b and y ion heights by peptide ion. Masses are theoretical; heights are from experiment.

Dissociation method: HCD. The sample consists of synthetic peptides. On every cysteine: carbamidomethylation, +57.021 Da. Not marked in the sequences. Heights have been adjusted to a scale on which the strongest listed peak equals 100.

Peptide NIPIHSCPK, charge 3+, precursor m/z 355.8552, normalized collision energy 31
147.113 | 4 (y1)
202.602 | 1 (y3++)
228.134 | 6 (b2)
244.166 | 12 (y2)
288.169 | 1 (b5++)
314.647 | 56 (y5++)
371.189 | 42 (y6++)
404.196 | 7 (y3)
411.700 | 1 (b7++)
419.716 | 100 (y7++)
476.258 | 4 (y8++)
491.228 | 27 (y4)
628.287 | 57 (y5)
741.371 | 10 (y6)
838.424 | 1 (y7)

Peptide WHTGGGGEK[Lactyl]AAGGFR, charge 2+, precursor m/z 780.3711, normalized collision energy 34
175.119 | 16 (y1)
324.146 | 96 (b2)
425.193 | 8 (b3)
436.230 | 5 (y4)
578.305 | 5 (y6)
591.270 | 4 (b12++)
687.331 | 22 (y14++)
778.421 | 8 (y7)
964.485 | 5 (y9)
1021.506 | 7 (y10)
1078.528 | 10 (y11)
1135.549 | 50 (y12)
1236.597 | 100 (y13)

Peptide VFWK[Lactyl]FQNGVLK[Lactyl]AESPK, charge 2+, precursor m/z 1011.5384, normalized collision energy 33
147.113 | 31 (y1)
244.166 | 66 (y2)
247.144 | 40 (b2)
331.198 | 58 (y3)
433.223 | 29 (b3)
460.240 | 24 (y4)
531.277 | 67 (y5)
633.340 | 34 (b4)
731.393 | 77 (y6)
780.408 | 12 (b5)
844.477 | 56 (y7)
943.546 | 10 (y8)
1000.567 | 52 (y9)
1114.610 | 59 (y10)
1242.669 | 58 (y11)
1389.737 | 100 (y12)
1589.853 | 23 (y13)

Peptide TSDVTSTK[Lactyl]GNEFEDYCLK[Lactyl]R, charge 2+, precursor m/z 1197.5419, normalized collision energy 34
175.119 | 100 (y1)
304.114 | 97 (b3)
375.235 | 35 (y2)
403.182 | 30 (b4)
488.319 | 31 (y3)
1502.658 | 26 (y11)

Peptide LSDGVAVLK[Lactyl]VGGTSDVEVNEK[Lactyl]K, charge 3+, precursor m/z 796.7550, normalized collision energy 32
147.113 | 50 (y1)
201.123 | 55 (b2)
316.150 | 37 (b3)
345.195 | 7 (y5++)
347.229 | 67 (y2)
373.172 | 22 (b4)
409.716 | 7 (y6++)
459.251 | 8 (y7++)
472.240 | 44 (b5)
476.271 | 14 (y3)
478.277 | 10 (b9++)
516.764 | 1 (y8++)
543.277 | 36 (b6)
556.322 | 7 (b11++)
560.280 | 2 (y9++)
590.314 | 98 (y4)
639.315 | 2 (y11++)
642.346 | 62 (b7)
689.383 | 78 (y5)
755.430 | 43 (b8)
817.418 | 4 (y14++)
818.425 | 100 (y6)
850.441 | 1 (b17++)
873.960 | 6 (y15++)
917.494 | 38 (y7)
955.546 | 32 (b9)
1021.518 | 2 (b20++)
1032.521 | 69 (y8)
1054.614 | 20 (b10)
1094.571 | 1 (y20++)
1119.553 | 45 (y9)
1121.576 | 17 (b21++)
1138.087 | 1 (y21++)
1168.657 | 5 (b12)
1220.600 | 17 (y10)
1277.622 | 22 (y11)
1334.643 | 74 (y12)
1433.712 | 30 (y13)
1633.828 | 1 (y14)
1746.912 | 1 (y15)

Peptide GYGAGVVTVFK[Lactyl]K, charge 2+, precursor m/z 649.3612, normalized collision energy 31
147.113 | 24 (y1)
221.092 | 45 (b2)
278.114 | 97 (b3)
347.229 | 51 (y2)
349.151 | 11 (b4)
397.245 | 1 (y6++)
406.172 | 18 (b5)
494.297 | 55 (y3)
505.241 | 11 (b6)
539.319 | 1 (y10++)
576.308 | 6 (b11++)
593.366 | 24 (y4)
604.309 | 4 (b7)
620.850 | 2 (y11++)
694.413 | 60 (y5)
793.482 | 100 (y6)
804.425 | 1 (b9)
892.550 | 18 (y7)
949.572 | 58 (y8)
1020.609 | 11 (y9)
1077.630 | 30 (y10)

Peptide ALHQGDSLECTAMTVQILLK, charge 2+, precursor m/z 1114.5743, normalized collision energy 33
147.113 | 36 (y1)
260.197 | 37 (y2)
322.187 | 100 (b3)
373.281 | 38 (y3)
450.246 | 26 (b4)
486.365 | 14 (y4)
556.245 | 8 (b10++)
606.769 | 10 (b11++)
614.424 | 23 (y5)
622.294 | 25 (b6)
642.288 | 10 (b12++)
707.808 | 12 (b13++)
709.326 | 20 (b7)
713.492 | 13 (y6)
758.332 | 17 (b14++)
822.410 | 17 (b8)
945.580 | 9 (y8)
951.453 | 37 (b9)
1016.617 | 10 (y9)
1022.514 | 27 (y18++)
1111.484 | 16 (b10)
1212.531 | 19 (b11)
1283.568 | 26 (b12)
1406.738 | 17 (y12)
1414.609 | 25 (b13)
1778.903 | 17 (y16)

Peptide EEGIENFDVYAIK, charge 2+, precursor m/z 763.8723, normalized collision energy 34
147.113 | 40 (y1)
259.092 | 34 (b2)
260.197 | 30 (y2)
316.114 | 49 (b3)
331.234 | 49 (y3)
429.198 | 6 (b4)
494.297 | 70 (y4)
593.366 | 41 (y5)
672.284 | 4 (b6)
708.393 | 36 (y6)
855.461 | 35 (y7)
969.504 | 66 (y8)
1033.447 | 4 (b9)
1098.547 | 100 (y9)
1211.631 | 9 (y10)
1268.652 | 30 (y11)
1397.695 | 6 (y12)